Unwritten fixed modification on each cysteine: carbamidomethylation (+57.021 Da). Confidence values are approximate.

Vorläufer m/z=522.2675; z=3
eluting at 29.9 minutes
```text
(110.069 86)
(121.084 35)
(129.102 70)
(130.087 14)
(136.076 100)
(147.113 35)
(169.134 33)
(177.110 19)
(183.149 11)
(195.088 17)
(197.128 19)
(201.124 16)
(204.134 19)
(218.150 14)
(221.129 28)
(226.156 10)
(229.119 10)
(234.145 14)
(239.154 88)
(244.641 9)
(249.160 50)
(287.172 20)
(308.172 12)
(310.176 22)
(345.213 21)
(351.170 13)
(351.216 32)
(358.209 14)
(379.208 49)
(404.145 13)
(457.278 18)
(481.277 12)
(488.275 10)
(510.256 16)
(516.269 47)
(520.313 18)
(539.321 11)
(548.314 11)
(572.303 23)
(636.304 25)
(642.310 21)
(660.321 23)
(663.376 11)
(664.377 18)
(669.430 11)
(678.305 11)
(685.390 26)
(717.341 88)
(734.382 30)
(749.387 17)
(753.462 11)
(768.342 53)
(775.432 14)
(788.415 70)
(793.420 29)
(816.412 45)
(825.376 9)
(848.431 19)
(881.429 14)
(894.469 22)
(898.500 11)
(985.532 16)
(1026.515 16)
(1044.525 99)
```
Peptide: HGIAHSGGVLDVAM[Oxidation]GK
Probability: 0.99
Not ruled out: nothing close
Bonds covered: 13 of 15 | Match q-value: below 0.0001 | Residues whose order the peaks leave open: H1-G2, S6-G7
Peak labels:
```text
(110.069 86) <immonium H>
(121.084 35) <?>
(129.102 70) <y1-H2O>
(130.087 14) <y1-NH3>
(136.076 100) <?>
(147.113 35) <y1>
(169.134 33) <?>
(177.110 19) <?>
(183.149 11) <?>
(195.088 17) <b2>
(197.128 19) <?>
(201.124 16) <?>
(204.134 19) <y2>
(218.150 14) <?>
(221.129 28) <?>
(226.156 10) <?>
(229.119 10) <?>
(234.145 14) <?>
(239.154 88) <?>
(244.641 9) <?>
(249.160 50) <?>
(287.172 20) <y3-CH4SO>
(308.172 12) <b3>
(310.176 22) <?>
(345.213 21) <?>
(351.170 13) <y3>
(351.216 32) <a4>
(358.209 14) <y4-CH4SO>
(379.208 49) <b4>
(404.145 13) <?>
(457.278 18) <y5-CH4SO>
(481.277 12) <?>
(488.275 10) <a5>
(510.256 16) <?>
(516.269 47) <b5>
(520.313 18) <?>
(539.321 11) <?>
(548.314 11) <?>
(572.303 23) <b12++>
(636.304 25) <y6>
(642.310 21) <b7-H2O>
(660.321 23) <b7>
(663.376 11) <?>
(664.377 18) <?>
(669.430 11) <?>
(678.305 11) <?>
(685.390 26) <y7-CH4SO>
(717.341 88) <b8>
(734.382 30) <?>
(749.387 17) <y7>
(753.462 11) <?>
(768.342 53) <?>
(775.432 14) <?>
(788.415 70) <a9>
(793.420 29) <?>
(816.412 45) <b9>
(825.376 9) <?>
(848.431 19) <?>
(881.429 14) <?>
(894.469 22) <?>
(898.500 11) <y10-CH4SO>
(985.532 16) <y11-CH4SO>
(1026.515 16) <b11-H2O>
(1044.525 99) <b11>
```

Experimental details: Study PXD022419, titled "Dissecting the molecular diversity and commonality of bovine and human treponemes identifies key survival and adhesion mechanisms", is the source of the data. Experimental condition: organism: Treponema phagedenis; material: cell pellet. The protease used was trypsin. Spectra were acquired on Q Exactive.